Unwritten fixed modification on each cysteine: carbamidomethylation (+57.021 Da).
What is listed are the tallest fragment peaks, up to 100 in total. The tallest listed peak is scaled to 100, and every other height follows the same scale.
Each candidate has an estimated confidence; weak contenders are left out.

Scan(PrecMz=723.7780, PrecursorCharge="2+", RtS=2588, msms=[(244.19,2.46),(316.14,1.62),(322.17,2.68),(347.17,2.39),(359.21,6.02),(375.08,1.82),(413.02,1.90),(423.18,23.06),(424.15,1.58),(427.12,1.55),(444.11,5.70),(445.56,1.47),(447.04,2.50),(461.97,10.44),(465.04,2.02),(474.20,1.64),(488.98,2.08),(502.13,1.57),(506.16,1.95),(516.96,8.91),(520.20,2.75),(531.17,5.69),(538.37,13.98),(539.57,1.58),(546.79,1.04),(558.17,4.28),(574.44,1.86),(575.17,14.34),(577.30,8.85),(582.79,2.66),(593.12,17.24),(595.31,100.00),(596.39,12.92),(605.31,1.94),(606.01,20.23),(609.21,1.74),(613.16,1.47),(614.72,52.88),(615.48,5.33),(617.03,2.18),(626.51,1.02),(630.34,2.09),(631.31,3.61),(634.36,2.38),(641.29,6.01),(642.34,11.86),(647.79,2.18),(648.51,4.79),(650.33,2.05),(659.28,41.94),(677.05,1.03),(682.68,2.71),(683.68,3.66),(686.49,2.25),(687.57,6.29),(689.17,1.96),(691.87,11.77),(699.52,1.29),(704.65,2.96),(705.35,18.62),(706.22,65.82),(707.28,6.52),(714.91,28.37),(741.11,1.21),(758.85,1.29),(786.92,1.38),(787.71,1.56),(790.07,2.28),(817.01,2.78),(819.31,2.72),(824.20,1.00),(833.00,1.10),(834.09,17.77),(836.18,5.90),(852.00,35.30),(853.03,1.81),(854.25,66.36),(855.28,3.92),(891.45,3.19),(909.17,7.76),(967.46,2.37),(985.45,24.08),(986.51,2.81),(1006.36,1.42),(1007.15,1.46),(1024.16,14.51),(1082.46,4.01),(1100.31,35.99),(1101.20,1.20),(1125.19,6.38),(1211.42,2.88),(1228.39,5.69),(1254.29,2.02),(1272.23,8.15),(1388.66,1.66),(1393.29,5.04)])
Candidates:
  SMQDMMQGDTM(ox)R (confident)
Modifications: oxidation on M11
Elemental formula: C53H91N17O22S4
Calculated monoisotopic mass: 1445.5407 Da
Backbone bonds with an ion: 9 of 11
Organism: Nephila pilipes
Observed mass: 1445.541 Da
Peptide ends: one end was not made by the enzyme
Order not fixed by the main ion series: S1-M2, M6-Q7
Labelled peaks:
y5: 595.31
y7: 854.25
b6-H2O or y6-NH3: 706.22
y10^2: 614.72
y9: 1100.31
b7: 852.00
precursor-H2O^2: 714.91
y8: 985.45
y3: 423.18
b7-H2O: 834.09
b5: 593.12
b9: 1024.16
b5-H2O: 575.17
y4: 538.37
y5 M+1: 596.39
b4: 461.97
b11: 1272.23
b8: 909.17
b10: 1125.19
y7-H2O: 836.18
b4-H2O: 444.11
y10: 1228.39
y9-H2O: 1082.46
y7 M+1: 855.28
y10-NH3: 1211.42
y8 M+1: 986.51
y4-H2O: 520.20
y2: 322.17
b3: 347.17
b11-H2O: 1254.29
b7 M+1: 853.03
y3 M+1: 424.15
y9 M+1: 1101.20

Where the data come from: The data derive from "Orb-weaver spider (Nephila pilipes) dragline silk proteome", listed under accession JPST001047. This sample is of Nephila pilipes origin. The sample: material: dragline silk. The protein sample was treated with trypsin for digestion. The mass spectrometer used for acquisition was LTQ Orbitrap. The fragment scans are low resolution (about ±0.5 m/z).